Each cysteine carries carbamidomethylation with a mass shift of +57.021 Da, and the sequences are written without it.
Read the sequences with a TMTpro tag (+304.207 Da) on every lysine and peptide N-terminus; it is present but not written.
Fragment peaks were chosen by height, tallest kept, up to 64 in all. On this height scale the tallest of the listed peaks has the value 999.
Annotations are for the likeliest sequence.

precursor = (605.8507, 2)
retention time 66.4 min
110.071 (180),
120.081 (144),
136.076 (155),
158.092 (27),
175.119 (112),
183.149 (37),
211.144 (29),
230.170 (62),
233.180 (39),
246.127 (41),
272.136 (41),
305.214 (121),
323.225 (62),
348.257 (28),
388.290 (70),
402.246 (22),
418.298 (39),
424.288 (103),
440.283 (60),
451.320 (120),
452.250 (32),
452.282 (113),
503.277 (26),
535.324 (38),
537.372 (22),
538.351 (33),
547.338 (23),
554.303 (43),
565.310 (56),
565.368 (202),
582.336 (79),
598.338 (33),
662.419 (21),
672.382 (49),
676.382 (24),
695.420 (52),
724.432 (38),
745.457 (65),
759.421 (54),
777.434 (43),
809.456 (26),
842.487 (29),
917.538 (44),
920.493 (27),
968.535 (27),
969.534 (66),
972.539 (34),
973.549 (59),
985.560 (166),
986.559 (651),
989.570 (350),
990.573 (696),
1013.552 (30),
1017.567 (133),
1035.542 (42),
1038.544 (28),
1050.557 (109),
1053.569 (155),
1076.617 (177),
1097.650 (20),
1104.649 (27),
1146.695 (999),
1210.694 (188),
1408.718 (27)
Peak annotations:
mz,ion
175.119,y1+
402.246,y3+
759.421,y6+
452.282,b1+
565.368,b2+
662.419,b3+
809.456,b4+
158.092,y1-NH3+
272.136,y2-NH3+
582.336,y5-CH4SO+
695.420,y6-CH4SO+
745.457,b4-CH4SO+
424.288,a1+
537.372,a2+
1210.694,precursor+
120.081,immonium F
305.214,tag ion
Proposed sequence: FLPM[+15.9949]LNR
Certainty: low
Also possible: nothing close
Precursor neutral mass: 1209.687 Da

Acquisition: The sample derives from Rattus norvegicus. The sample: material: hippocampus; time: aged (70 weeks old at start); tmt mix: ethanol gavage and water gavage rats; fraction: 19. Digested with trypsin. Acquisition instrument: Q Exactive HF.